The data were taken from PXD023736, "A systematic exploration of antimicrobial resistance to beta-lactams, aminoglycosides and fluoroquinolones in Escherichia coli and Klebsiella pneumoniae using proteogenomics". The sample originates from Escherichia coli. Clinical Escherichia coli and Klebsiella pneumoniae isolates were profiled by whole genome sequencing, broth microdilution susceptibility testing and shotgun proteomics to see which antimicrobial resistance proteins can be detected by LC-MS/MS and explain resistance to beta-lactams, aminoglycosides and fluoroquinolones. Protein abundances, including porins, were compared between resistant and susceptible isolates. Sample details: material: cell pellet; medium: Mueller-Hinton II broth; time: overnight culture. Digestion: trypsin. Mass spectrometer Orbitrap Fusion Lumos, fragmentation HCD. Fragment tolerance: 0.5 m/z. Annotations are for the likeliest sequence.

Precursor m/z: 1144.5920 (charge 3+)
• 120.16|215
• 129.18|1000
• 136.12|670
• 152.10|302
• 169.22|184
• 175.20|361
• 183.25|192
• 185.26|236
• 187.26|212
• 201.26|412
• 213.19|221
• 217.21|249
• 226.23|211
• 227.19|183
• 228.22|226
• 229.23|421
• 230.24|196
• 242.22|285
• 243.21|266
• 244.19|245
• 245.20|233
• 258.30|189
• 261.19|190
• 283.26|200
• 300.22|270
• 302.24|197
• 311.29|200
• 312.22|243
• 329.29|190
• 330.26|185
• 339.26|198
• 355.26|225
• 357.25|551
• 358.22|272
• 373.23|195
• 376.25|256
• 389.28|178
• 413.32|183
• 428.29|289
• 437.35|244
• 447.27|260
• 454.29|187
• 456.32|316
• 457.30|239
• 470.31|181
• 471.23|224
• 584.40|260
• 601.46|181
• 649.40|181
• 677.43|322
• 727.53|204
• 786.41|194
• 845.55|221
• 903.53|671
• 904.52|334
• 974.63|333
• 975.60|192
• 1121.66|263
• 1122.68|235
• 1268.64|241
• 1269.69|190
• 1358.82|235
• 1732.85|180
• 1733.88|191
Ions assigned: 903.53 y8 | 136.12 immonium Y | 357.25 b4 | 229.23 b2 | 201.26 a2 | 175.20 y1 | 904.52 y8+i | 974.63 y9 | 677.43 y6 | 456.32 b5 | 428.29 a5 | 300.22 b3 | 1121.66 y10 | 584.40 b11^2 | 376.25 y3 | 1268.64 y11 | 1122.68 y10+i | 120.16 immonium F | 339.26 b4-H2O or y6^2 | 786.41 b14^2 | 975.60 y9+i | 1733.88 y15+i | 329.29 a4 | 1269.69 y11+i | 1732.85 y15
Assignment: VEAGVIKDQLNQYLKPFGYFFAPELSTSNR, near certain, 99%
Modified residues: none; Elemental formula: C159H239N39O46; Intensity explained: 46%; Cleavages seen: 14 of 29; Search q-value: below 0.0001; Observed mass: 3430.754 Da; Stretches of unproven order: V1-E2, I6-N11, Q12-L14, P16-Y19, P23-E24, L25-T27, S28-N29